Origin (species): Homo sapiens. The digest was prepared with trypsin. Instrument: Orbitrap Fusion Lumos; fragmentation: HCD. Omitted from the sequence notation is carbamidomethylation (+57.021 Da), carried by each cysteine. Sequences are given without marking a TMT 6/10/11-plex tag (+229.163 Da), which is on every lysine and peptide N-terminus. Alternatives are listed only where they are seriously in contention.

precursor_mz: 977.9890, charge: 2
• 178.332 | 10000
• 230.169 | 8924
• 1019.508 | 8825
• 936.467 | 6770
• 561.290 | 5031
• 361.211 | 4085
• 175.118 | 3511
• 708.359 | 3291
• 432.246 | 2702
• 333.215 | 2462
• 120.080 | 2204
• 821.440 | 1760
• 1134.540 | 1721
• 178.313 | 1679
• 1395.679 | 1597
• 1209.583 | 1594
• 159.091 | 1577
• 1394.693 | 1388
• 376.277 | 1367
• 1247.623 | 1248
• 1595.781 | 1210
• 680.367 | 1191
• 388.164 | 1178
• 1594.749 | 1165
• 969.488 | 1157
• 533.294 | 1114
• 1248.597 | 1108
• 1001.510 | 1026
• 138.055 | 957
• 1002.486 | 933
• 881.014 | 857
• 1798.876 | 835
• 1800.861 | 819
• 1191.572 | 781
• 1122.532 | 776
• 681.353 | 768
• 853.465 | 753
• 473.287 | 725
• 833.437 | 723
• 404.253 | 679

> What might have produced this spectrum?
- MAEFLDWSLCNLAR (prob. 99%)

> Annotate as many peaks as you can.
175.118 y1 +R | 473.287 y4 +NLA | 833.437 y7 +SLC | 1019.508 y8 +W | 1134.540 y9 +D | 1247.623 y10 +L | 1394.693 y11 +F | 1594.749 y13 +AE | 361.211 b1 +M | 432.246 b2 +A | 561.290 b3 +E | 708.359 b4 +F | 821.440 b5 +L | 936.467 b6 +D | 1122.532 b7 +W | 1209.583 b8 +S | 1001.510 y8-H2O | 1002.486 y8-NH3 | 1191.572 b8-H2O | 333.215 a1 | 404.253 a2 | 533.294 a3 | 680.367 a4 | 969.488 precursor-NH3++ | 388.164 int(LCN) | 120.080 immonium F | 159.091 immonium W | 230.169 tag ion

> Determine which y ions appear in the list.
y1, y4, y7, y8, y9, y10, y11 and y13.

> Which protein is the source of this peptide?
Tubulin-specific chaperone D (TBCD, Q9BTW9), residues 225 to 238.

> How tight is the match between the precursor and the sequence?
Calculated m/z: 977.9895; error: -0.5 ppm.

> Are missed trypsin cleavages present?
No missed cleavages.